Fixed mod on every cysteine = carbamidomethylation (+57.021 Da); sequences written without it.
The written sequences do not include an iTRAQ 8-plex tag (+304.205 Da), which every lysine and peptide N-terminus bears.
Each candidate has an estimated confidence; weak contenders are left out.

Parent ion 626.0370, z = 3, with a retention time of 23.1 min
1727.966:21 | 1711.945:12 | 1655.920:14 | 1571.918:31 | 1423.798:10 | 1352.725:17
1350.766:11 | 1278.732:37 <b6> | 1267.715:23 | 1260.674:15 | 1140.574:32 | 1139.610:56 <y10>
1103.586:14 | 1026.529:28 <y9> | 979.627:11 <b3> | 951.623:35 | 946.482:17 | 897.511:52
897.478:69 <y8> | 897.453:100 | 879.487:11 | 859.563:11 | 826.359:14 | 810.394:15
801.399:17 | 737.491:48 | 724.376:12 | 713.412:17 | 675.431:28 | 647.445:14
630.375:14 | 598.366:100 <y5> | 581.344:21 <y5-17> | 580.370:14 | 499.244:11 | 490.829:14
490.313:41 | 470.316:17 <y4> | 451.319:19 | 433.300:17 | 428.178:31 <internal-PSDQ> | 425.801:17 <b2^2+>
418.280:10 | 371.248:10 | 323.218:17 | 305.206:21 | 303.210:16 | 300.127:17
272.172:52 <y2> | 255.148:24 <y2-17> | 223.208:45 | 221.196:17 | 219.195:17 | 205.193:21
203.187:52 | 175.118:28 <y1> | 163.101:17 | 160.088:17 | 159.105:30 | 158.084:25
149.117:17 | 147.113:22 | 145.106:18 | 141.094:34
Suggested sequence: KLEPSDQVVPR
Estimated confidence: very strong, 99%
Close rivals: none in contention
Modifications: only the fixed ones
Elemental formula: C69[13C]14H142N22[15N]2O24
Calculated monoisotopic mass: 1875.1039 Da
Mass error: -7.9 ppm
Share of listed intensity explained: 30%
Backbone bonds with an ion: 7 of 10
Protein match: Titin (TTN, A0ABI8A553)
Neutral mass: 1875.089 Da
Order taken from the database: P4-D6

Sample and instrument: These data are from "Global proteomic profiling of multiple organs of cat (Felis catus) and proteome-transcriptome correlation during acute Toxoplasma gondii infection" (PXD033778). The sample was obtained from Felis catus. Experimental condition: time: 7 days post-infection. The digestion used trypsin. The instrument used was TripleTOF 5600.